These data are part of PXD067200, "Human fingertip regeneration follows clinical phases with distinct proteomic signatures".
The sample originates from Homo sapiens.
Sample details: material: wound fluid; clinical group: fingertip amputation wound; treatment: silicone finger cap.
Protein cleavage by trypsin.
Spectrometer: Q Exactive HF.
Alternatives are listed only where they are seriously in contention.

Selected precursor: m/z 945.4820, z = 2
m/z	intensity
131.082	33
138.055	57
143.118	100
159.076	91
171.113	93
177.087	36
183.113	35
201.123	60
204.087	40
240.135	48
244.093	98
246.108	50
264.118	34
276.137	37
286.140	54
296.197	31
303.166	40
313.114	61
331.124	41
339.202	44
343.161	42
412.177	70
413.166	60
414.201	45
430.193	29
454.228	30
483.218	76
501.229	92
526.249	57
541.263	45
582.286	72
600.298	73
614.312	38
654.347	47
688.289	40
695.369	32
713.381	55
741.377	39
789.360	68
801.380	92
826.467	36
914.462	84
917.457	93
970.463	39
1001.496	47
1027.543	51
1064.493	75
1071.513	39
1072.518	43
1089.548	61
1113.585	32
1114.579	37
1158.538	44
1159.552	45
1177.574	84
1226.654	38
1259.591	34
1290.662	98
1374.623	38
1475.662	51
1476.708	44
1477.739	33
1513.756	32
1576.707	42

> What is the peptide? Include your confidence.
AVDQSVLLM(ox)KPDAELSAS 0.99

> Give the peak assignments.
143.12 a2, 159.08 y2-18, 171.11 b2, 177.09 y2, 183.11 internal LS-18, 201.12 internal LS, 244.09 internal DQ, 246.11 y3-18, 264.12 y3, 276.14 internal M(ox)K, 286.14 b3, 313.11 internal DQS-18, 331.12 internal DQS, 343.16 internal VDQ, 413.17 internal PDAE, 414.20 b4, 430.19 internal VDQS, 483.22 b5-18, 501.23 b5, 526.25 internal PDAEL, 582.29 b6-18, 600.30 b6, 695.37 y13^2+, 713.38 b7, 789.36 y8, 826.47 b8, 917.46 y9, 1064.49 y10, 1113.59 y11-64, 1114.58 y11-64 isotope, 1177.57 y11, 1226.65 y12-64, 1290.66 y12, 1513.76 b14